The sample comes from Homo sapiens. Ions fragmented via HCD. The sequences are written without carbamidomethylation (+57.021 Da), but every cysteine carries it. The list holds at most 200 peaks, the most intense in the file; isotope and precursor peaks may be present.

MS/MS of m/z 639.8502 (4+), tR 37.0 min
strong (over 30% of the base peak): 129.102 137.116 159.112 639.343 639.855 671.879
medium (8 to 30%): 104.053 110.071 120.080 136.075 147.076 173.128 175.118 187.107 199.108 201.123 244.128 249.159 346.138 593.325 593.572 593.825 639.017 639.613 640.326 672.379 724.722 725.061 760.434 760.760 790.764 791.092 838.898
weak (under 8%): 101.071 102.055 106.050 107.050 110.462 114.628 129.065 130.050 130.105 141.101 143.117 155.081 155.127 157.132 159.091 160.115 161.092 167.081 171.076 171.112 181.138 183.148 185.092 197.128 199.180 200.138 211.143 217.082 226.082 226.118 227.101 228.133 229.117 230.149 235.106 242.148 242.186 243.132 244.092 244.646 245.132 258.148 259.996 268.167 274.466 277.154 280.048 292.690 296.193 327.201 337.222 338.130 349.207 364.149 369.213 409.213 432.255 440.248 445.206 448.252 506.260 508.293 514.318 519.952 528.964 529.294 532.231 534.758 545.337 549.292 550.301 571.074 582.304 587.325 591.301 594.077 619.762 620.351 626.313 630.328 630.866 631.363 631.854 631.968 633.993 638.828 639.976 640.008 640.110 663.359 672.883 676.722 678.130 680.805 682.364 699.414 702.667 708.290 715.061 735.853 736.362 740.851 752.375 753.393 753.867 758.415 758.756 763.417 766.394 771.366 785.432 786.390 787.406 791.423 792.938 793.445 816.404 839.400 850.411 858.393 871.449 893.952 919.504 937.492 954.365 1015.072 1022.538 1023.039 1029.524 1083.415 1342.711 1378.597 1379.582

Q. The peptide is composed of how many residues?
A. The peptide is 23 residues long.

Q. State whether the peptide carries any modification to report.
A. No, none to report.

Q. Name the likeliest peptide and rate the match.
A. SVPTKGLSSDNKPMVNLDKLKER
Probability: 0.99

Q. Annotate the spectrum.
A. a2 159.112, y11^2+ 671.879, y21^3+ 790.764, y21^4+ isotope 593.572, y21^3+ isotope 791.092, y11^2+ isotope 672.379, y21^4+ 593.325, b2 187.107, y1 175.118, y19^3+ 724.722, y21^4+ 2nd isotope 593.825, y19^3+ isotope 725.061, immonium M 104.053, int SDNK 445.206, y18^2+ 1022.538, y11-17^2+ 663.359, y13^2+ 792.938, int PTK 327.201, immonium E 102.055, y20^3+ 758.415, y21^3+ 2nd isotope 791.423, y11^2+ 2nd isotope 672.883, y3 432.255, y18^2+ isotope 1023.039, b6-17^2+ 277.154, y13^3+ 528.964, y16^2+ 937.492, y13^2+ isotope 793.445, y8^2+ 508.293, a2 isotope 160.115, y5^2+ 337.222, y4 545.337, y11^3+ 448.252, y20^3+ isotope 758.756, y21^4+ 3rd isotope 594.077, y13^3+ isotope 529.294, b11-18^2+ 534.758